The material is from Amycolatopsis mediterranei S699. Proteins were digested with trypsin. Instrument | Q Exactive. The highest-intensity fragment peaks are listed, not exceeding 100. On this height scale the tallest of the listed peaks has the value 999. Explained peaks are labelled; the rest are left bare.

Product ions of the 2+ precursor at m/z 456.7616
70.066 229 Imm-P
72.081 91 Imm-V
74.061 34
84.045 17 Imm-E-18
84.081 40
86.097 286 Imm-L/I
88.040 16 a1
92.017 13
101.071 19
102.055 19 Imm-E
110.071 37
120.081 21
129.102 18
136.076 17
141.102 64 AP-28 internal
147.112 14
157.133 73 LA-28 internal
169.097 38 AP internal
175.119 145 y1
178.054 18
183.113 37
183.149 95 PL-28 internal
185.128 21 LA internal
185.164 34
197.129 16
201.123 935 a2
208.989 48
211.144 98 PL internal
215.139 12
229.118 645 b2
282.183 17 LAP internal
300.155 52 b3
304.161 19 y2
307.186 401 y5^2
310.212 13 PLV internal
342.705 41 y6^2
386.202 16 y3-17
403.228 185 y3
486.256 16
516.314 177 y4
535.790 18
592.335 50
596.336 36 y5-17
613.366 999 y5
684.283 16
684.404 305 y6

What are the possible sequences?
DLAPLVER
Probability: 99%

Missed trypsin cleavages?
Zero missed sites.

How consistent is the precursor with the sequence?
From the calculated m/z, 456.7611, an error of +1.1 ppm follows.